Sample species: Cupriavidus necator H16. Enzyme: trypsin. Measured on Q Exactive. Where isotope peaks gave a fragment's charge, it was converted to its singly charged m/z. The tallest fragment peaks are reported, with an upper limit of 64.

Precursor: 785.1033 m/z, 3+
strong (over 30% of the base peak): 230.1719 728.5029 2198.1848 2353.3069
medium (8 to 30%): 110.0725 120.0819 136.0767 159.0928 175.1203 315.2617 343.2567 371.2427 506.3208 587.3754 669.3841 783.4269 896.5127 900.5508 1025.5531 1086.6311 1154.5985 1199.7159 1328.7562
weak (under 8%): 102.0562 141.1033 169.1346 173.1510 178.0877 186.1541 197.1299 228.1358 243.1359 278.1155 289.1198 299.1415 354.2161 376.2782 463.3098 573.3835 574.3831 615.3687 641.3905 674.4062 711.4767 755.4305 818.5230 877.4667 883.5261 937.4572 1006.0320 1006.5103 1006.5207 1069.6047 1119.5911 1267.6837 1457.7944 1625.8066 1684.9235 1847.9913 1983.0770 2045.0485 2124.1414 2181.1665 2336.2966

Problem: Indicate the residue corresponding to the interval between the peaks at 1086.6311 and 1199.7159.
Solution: gap=113.0848; residue=leucine or isoleucine (L/I); residue mass=113.0841

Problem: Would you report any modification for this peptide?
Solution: Yes, it is modified: a TMT 6/10/11-plex tag on the N-terminus and a TMT 6/10/11-plex tag on K12.

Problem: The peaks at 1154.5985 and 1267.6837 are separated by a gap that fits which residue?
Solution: Subtraction gives 113.0852, which matches the residue mass of leucine or isoleucine (L/I) (113.0841).

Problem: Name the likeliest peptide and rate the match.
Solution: [TMT6plex]-LYYNLEEIWGDK[TMT6plex]PVR
Certainty: high, 99%

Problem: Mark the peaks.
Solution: y1 175.12, y3 371.24, y4 728.50, y6 900.55, y7 1086.63, y8 1199.72, y9 1328.76, y10 1457.79, y12 1684.92, y13 1847.99, y14 2+ 1006.03, b1 343.26, b2 506.32, b3 669.38, b4 783.43, b5 896.51, b6 1025.55, b7 1154.60, b8 1267.68, b11 1625.81, b12 1983.08, y3-NH3 354.22, y4-NH3 711.48, y6-NH3 883.53, y7-NH3 1069.60, a1 315.26, a3 641.39, a4 755.43, prec 2353.31, int. PV-CO 169.13, int. PV 197.13, int. NL 228.14, int. LE 243.14, int. YN 278.12, Imm-E 102.06, Imm-Y 136.08, Imm-W 159.09, cleaved tag 230.17